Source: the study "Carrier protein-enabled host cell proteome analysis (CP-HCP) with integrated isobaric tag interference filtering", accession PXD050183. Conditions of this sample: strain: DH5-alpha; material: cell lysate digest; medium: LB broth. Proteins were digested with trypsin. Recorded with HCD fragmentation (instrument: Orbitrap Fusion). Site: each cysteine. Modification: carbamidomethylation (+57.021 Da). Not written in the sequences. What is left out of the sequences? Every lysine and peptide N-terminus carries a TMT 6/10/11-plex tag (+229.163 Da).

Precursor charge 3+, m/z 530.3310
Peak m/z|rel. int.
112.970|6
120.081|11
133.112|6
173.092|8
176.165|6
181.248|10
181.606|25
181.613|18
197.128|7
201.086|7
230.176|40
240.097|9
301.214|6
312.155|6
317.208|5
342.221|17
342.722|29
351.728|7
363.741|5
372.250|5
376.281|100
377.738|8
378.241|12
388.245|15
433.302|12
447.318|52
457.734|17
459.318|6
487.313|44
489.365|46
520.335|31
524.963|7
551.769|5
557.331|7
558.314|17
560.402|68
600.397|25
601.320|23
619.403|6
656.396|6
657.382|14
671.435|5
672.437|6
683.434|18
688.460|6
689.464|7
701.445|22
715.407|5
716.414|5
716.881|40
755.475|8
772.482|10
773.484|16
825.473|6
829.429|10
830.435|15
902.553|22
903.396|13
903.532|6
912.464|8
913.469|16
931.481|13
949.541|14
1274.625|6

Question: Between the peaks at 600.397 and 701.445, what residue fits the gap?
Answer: The step is 101.048; threonine (T) has residue mass 101.048 and matches it.

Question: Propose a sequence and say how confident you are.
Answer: SAVLTAEQALK
Confidence: 99%
Other candidates: none found

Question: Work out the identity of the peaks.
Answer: 376.281 = y1, 560.402 = y3, 489.365 = y2, 487.313 = b3, 600.397 = b4, 701.445 = b5, 683.434 = b5-H2O, 388.245 = b2, 772.482 = b6, 459.318 = a3, 688.460 = y4, 317.208 = b1, 671.435 = y4-NH3

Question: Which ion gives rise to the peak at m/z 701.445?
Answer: The ion b5 accounts for m/z 701.445: the first 5 residues (SAVLT), charge 1+.

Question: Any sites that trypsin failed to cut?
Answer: Zero missed sites.

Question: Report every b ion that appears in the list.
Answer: b1, b2, b3, b4, b5 and b6.

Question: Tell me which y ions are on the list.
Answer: y1, y2, y3 and y4.